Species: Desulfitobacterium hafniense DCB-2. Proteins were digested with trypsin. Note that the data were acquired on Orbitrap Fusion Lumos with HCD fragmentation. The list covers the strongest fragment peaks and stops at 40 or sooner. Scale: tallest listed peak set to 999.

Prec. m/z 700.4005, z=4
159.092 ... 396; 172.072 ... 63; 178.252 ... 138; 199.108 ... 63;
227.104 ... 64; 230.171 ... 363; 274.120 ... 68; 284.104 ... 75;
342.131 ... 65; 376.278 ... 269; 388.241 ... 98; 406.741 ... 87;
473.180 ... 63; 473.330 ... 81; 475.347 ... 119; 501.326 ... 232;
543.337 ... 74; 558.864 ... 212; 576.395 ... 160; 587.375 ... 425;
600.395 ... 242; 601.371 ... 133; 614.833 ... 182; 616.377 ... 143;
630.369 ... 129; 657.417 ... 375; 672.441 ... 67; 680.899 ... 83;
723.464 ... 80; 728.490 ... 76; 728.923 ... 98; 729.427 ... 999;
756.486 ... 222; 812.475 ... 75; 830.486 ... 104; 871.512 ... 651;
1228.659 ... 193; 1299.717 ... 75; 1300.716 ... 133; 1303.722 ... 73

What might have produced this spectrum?
* [TMT6plex]-GTIVGVDWNGIPEDATK[TMT6plex]PNK[TMT6plex] | near certain

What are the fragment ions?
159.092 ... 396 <imm. W>; 172.072 ... 63 <internal-NG>; 178.252 ... 138 <n/a>; 199.108 ... 63 <internal-PE-28>;
227.104 ... 64 <internal-PE>; 230.171 ... 363 <intact tag>; 274.120 ... 68 <n/a>; 284.104 ... 75 <n/a>;
342.131 ... 65 <internal-PED>; 376.278 ... 269 <y1>; 388.241 ... 98 <b2>; 406.741 ... 87 <n/a>;
473.180 ... 63 <internal-DWNG>; 473.330 ... 81 <a3>; 475.347 ... 119 <n/a>; 501.326 ... 232 <b3>;
543.337 ... 74 <n/a>; 558.864 ... 212 <y6^2>; 576.395 ... 160 <n/a>; 587.375 ... 425 <y3>;
600.395 ... 242 <b4>; 601.371 ... 133 <n/a>; 614.833 ... 182 <n/a>; 616.377 ... 143 <y7^2>;
630.369 ... 129 <n/a>; 657.417 ... 375 <b5>; 672.441 ... 67 <n/a>; 680.899 ... 83 <y8^2>;
723.464 ... 80 <n/a>; 728.490 ... 76 <a6>; 728.923 ... 98 <n/a>; 729.427 ... 999 <y9^2>;
756.486 ... 222 <b6>; 812.475 ... 75 <n/a>; 830.486 ... 104 <n/a>; 871.512 ... 651 <b7>;
1228.659 ... 193 <b10>; 1299.717 ... 75 <n/a>; 1300.716 ... 133 <n/a>; 1303.722 ... 73 <n/a>

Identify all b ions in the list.
b2, b3, b4, b5, b6, b7 and b10.

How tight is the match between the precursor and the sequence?
The error is +5.2 ppm relative to the theoretical m/z of 700.3968.